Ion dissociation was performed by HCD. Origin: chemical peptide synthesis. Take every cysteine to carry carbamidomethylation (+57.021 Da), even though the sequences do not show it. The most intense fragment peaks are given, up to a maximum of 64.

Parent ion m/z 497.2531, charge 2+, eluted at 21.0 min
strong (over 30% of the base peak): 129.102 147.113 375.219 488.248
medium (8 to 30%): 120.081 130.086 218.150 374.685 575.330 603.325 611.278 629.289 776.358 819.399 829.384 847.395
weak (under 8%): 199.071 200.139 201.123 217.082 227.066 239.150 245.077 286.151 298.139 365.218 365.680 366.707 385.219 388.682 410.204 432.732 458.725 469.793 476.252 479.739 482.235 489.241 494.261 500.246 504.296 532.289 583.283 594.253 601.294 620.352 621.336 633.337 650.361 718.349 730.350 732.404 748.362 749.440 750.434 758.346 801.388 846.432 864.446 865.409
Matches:
* EDVREFAK (0.99)
Modifications: none; Calculated mass: 992.4927 Da; Mass error: -1.1 ppm; Backbone bonds with an ion: 7 of 7; Neutral mass: 992.492 Da; Order taken from the database: none
Peak assignments:
147.113	y1
218.150	y2
365.218	y3
494.261	y4
650.361	y5
375.219	y6^2
432.732	y7^2
245.077	b2
500.246	b4
629.289	b5
776.358	b6
388.682	b6^2
847.395	b7
129.102	y1-18
130.086	y1-17
200.139	y2-18
201.123	y2-17
476.252	y4-18
633.337	y5-17
732.404	y6-17
366.707	y6-17^2
227.066	b2-18
482.235	b4-18
611.278	b5-18
758.346	b6-18
829.384	b7-18
217.082	a2
601.294	a5
748.362	a6
819.399	a7
488.248	precursor-18^2
286.151	internal RE
385.219	internal VRE
532.289	internal VREF
120.081	F immonium